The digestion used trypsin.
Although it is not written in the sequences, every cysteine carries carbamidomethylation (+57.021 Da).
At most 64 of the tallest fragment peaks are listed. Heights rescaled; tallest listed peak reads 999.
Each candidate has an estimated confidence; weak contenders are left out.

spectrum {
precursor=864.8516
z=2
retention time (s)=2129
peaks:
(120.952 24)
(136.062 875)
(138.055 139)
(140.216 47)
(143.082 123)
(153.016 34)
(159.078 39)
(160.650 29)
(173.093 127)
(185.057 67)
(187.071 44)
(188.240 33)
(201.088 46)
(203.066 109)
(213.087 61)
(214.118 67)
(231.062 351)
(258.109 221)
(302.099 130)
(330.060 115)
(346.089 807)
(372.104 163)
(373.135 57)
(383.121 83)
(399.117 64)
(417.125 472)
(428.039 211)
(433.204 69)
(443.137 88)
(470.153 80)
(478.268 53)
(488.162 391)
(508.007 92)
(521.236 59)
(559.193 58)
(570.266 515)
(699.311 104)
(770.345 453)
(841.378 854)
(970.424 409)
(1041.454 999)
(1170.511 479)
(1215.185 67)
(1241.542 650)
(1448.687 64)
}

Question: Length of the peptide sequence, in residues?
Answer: 16 residues in total.

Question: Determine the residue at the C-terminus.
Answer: Residue: glutamate (E).

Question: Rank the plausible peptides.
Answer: DDDAAAEAEAAEHREE (very high, 99%)

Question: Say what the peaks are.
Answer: internal AA 143.082 | internal DA-CO 159.078 | internal AE-CO 173.093 | internal DA 187.071 | internal AE 201.088 | a2 203.066 | internal AAA 214.118 | b2 231.062 | internal DAA 258.109 | internal DDA 302.099 | b3 346.089 | internal DDAA 373.135 | b4-H2O 399.117 | b4 417.125 | y3 433.204 | b5-H2O 470.153 | b5 488.162 | y9 2+ 521.236 | b6 559.193 | y4 570.266 | y5 699.311 | y6 770.345 | y7 841.378 | y8 970.424 | y9 1041.454 | y10 1170.511 | y11 1241.542